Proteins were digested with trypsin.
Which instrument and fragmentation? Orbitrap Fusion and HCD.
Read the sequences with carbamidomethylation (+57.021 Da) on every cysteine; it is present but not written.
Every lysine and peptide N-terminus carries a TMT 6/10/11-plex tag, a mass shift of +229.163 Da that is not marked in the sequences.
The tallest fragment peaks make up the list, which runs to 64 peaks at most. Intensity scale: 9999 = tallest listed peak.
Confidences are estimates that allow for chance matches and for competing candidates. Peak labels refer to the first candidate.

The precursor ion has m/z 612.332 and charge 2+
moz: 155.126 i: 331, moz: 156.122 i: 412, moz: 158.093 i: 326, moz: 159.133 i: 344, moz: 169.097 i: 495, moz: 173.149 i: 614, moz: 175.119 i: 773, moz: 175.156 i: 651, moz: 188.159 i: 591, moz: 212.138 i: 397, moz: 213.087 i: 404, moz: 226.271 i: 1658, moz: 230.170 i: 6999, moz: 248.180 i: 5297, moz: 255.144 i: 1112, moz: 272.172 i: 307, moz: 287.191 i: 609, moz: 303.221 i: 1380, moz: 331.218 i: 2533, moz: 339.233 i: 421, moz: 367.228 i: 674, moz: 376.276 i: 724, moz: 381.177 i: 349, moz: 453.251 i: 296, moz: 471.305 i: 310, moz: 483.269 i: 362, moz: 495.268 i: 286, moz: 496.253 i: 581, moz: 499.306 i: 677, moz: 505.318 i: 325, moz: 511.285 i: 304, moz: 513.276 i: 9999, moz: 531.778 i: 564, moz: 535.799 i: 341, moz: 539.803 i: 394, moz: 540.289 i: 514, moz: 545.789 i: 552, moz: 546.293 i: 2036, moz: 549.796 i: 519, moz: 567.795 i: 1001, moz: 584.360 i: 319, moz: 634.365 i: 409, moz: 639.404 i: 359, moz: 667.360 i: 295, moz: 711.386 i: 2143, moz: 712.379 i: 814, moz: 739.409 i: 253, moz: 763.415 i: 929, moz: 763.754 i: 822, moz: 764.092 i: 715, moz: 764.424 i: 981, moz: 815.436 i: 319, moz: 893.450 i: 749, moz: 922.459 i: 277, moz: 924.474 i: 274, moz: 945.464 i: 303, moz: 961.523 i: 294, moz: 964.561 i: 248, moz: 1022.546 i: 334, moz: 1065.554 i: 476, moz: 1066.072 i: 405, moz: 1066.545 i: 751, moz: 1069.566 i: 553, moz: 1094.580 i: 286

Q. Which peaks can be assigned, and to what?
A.
y1-NH3	158.093
y1	175.119
tag ion	230.170
y2-NH3	255.144
y2	272.172
a1	303.221
b1	331.218
internal PAPD	381.177
y5-H2O	495.268
y5-NH3	496.253
b3	499.306
y5	513.276
b5	711.386
y9	893.450

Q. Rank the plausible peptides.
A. TPAPDPGSPR, fairly confident, 95%